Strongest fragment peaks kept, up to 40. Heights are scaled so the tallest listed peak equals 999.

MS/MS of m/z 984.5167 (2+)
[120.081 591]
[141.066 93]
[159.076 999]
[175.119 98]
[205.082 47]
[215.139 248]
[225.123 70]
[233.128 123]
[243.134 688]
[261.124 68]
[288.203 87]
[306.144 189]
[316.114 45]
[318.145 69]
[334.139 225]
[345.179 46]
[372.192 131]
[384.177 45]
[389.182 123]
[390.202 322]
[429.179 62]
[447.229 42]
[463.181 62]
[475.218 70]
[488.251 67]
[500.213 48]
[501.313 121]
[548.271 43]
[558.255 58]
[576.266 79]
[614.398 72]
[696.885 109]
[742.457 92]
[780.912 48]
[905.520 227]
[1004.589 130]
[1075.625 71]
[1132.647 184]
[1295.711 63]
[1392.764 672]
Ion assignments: F immonium 120.081, y1 175.119, a2 215.139, b2-18 225.123, PY-28 internal 233.128, b2 243.134, PY internal 261.124, y2 288.203, FE[Carbamidomethyl]-28 internal 306.144, PYG internal 318.145, FE[Carbamidomethyl] internal 334.139, b3-18 372.192, PYGA internal 389.182, b3 390.202, PYGAV internal 488.251, y4 501.313, a4 548.271, b4-18 558.255, b4 576.266, y5 614.398, y12^2+ 696.885, y6 742.457, y13-18^2+ 780.912, y7 905.520, y8 1004.589, y9 1075.625, y10 1132.647, y11 1295.711, y12 1392.764
Peptide: ELFE[Carbamidomethyl]PYGAVYQINVLR [75%]

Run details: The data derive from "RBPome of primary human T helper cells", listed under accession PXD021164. Sampled organism(s): Homo sapiens. Sample conditions: material: CD4+ T helper cells (TH0 culture); treatment: UV crosslinking; extract: oligo-dT RNA interactome capture eluate, RNase treated. Digest: trypsin. The instrument was Q Exactive HF, and the fragmentation method was HCD.